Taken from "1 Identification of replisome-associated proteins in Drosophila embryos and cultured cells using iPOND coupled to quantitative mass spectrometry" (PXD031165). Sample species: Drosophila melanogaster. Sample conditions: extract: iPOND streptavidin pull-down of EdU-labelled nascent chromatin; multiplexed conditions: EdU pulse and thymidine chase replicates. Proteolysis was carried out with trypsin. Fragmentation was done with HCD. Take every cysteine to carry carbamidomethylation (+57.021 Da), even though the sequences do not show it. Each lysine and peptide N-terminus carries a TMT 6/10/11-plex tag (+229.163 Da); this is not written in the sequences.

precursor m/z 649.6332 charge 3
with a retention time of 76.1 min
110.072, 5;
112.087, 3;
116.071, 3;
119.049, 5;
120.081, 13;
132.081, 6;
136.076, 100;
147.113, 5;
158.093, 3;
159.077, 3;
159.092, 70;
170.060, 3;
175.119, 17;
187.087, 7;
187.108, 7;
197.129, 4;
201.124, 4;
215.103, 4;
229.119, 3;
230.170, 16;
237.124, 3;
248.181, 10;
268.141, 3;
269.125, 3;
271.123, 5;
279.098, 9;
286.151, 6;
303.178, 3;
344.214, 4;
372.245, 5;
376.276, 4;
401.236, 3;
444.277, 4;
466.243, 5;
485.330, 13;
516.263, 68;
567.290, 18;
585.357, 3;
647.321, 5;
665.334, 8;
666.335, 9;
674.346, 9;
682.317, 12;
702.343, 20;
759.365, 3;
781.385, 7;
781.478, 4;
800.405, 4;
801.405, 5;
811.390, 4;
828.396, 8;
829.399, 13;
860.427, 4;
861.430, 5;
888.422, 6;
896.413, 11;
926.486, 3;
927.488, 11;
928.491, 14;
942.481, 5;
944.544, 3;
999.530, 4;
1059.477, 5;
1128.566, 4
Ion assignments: immonium R-NH3 at 112.087, immonium Y at 136.076, y1-NH3 at 158.093, immonium W at 159.092, y1 at 175.119, int. DV-CO at 187.108, int. DV at 215.103, whole tag at 230.170, int. YD at 279.098, y2-NH3 at 286.151, y2 at 303.178, b1 at 344.214, b2 at 401.236, y3 at 466.243, b3 at 516.263, y4 at 567.290, a4 at 674.346, y5 at 682.317, b4 at 702.343, y6 at 781.385, a5 at 860.427, b5 at 888.422, y7 at 896.413, y8 at 1059.477
Suggested sequence: NGDWWYDVDTYQR
Reliability: 0.99
Modifications: only the fixed ones; Explained intensity: 65%; Species: Drosophila melanogaster; Observed mass: 1945.878 Da; Residues whose order the peaks leave open: none